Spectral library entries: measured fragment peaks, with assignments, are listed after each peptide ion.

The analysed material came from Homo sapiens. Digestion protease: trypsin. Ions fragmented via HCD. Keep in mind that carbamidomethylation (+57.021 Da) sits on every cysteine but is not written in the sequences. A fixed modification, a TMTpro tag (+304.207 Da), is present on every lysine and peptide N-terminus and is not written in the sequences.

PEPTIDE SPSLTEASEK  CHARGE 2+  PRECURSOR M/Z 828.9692
175.118 12
227.747 17
230.171 32
232.178 9
233.181 15
305.214 33 whole tag
364.253 19 a1
388.288 9
392.247 100 b1
418.300 8
451.319 68 y1
552.276 12
576.331 17 b3
580.361 25 y2
661.426 11
667.394 34 y3
689.414 17 b4
738.431 31 y4
790.461 15 b5
806.420 7
819.953 26
867.473 14 y5
919.504 33 b6
968.519 26 y6
990.540 19 b7
1081.602 9 y7
1206.617 15 b9
1221.596 8
1265.686 50 y9
1352.721 9
1427.763 7
1477.766 8
1478.767 15
1482.781 8
1494.805 16
1495.795 37
1496.801 49
1499.809 32
1500.810 39
1501.815 41
Match confidence: near certain, 99%

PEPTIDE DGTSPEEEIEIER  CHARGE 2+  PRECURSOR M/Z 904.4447
175.119 57 y1
230.171 8
243.134 8
356.144 10 internal-PEE
417.245 21 y3
420.242 31 b1
485.186 7 internal-PEEE
578.312 11 b3
647.331 7 b4-H2O
659.370 19 y5
665.342 31 b4
788.411 13 y6
789.415 14
891.437 7 b6
892.440 8 b6 13C
895.943 12
917.455 12 y7
918.456 13 y7 13C
1020.481 7 b7
1021.485 9 b7 13C
1143.549 15 y9
1144.551 29
1149.517 10 b8
1150.524 17
1230.583 7 y10
1231.582 13
1388.649 23 y12
1389.652 100
1392.651 9
1504.686 10
1629.731 8
1630.728 22
1633.736 9
1634.748 12
1646.752 34
1647.750 77
1648.749 94
1651.760 40
1652.764 47
1653.767 53
Match confidence: near certain, 99%

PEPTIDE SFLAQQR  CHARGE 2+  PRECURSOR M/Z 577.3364
110.071 10
158.092 11 y1-NH3
175.119 41 y1
230.171 11
269.124 6
286.151 14 y2-NH3
303.177 7 y2
305.215 10 whole tag
376.288 6
380.155 7
392.247 11 b1
396.199 6
404.284 12
451.320 8
477.207 7
490.296 29
502.273 7 y4
539.315 23 b2
549.333 45
615.356 6 y5
624.404 7 a3
651.400 8
652.399 34 b3
723.436 24 b4
750.468 7
762.422 7 y6
849.453 7
851.494 10 b5
924.493 8
974.509 8
975.498 14
979.513 9
980.516 10
981.517 12
991.525 30
992.523 83
993.523 100
996.531 52
997.534 60
998.538 73
Match confidence: near certain, 99%